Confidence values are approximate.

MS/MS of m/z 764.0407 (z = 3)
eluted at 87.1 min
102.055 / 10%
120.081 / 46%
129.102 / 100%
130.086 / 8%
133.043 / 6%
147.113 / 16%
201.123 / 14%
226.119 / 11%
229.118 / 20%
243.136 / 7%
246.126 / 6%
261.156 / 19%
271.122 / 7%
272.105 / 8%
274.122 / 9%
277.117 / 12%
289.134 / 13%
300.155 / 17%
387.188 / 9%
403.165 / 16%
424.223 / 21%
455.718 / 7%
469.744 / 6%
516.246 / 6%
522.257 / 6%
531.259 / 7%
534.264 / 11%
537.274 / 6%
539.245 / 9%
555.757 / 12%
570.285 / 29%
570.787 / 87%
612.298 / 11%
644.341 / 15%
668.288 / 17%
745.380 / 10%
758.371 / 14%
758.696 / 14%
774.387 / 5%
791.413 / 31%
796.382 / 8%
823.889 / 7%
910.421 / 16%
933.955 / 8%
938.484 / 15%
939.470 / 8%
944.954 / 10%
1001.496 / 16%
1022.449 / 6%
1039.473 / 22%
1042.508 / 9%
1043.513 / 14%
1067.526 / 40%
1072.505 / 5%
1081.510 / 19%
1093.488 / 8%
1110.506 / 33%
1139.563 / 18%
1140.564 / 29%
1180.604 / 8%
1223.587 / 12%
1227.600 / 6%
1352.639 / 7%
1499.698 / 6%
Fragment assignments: 147.11 is y1, 261.16 is y2, 424.22 is y3, 539.25 is y4, 668.29 is y5, 796.38 is y6, 910.42 is y7, 455.72 is y7 2+, 1039.47 is y8, 1110.51 is y9, 555.76 is y9 2+, 1223.59 is y10, 612.30 is y10 2+, 1352.64 is y11, 1499.70 is y12, 823.89 is y13 2+, 944.95 is y15 2+, 1001.50 is y16 2+, 1081.51 is y17 2+, 289.13 is b2, 531.26 is b4, 644.34 is b5, 791.41 is b6, 938.48 is b7, 469.74 is b7 2+, 1067.53 is b8, 534.26 is b8 2+, 1180.60 is b9, 933.96 is b15 2+, 1072.51 is b17 2+, 129.10 is y1-H2O, 130.09 is y1-NH3, 1022.45 is y8-NH3, 1093.49 is y9-NH3, 271.12 is b2-H2O, 272.11 is b2-NH3, 774.39 is b6-NH3, 758.37 is precursor-NH3 3+, 243.14 is int LE, 246.13 is int C[+57.0215]L-CO, 274.12 is int C[+57.0215]L, 277.12 is int FE, 403.17 is int C[+57.0215]LE, 516.25 is int C[+57.0215]LEL, 537.27 is int ELFF, 102.06 is immonium E, 120.08 is immonium F, 133.04 is immonium C(cam)
Rank 1: KC[+57.0215]LELFFEIAENKEDYNK (prob. 99%)
Mods: carbamidomethylation on C2
Explained intensity: 70%
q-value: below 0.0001
Precursor neutral mass: 2289.100 Da
Residues the ladder does not order: none
Likely also present: DLASPPAEPWWTR/2 at m/z 763.38, with 229.12 is b2, 300.16 is b3, 387.19 is b4, 745.38 is y5, 1042.51 is y8, 1139.56 is y9

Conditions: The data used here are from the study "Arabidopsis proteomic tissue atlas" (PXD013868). The sample was sourced from Arabidopsis thaliana. Experimental condition: strain: Columbia-0; genotype: wild type. Digestion protease: trypsin. Spectra from Q Exactive HF, fragmentation method HCD.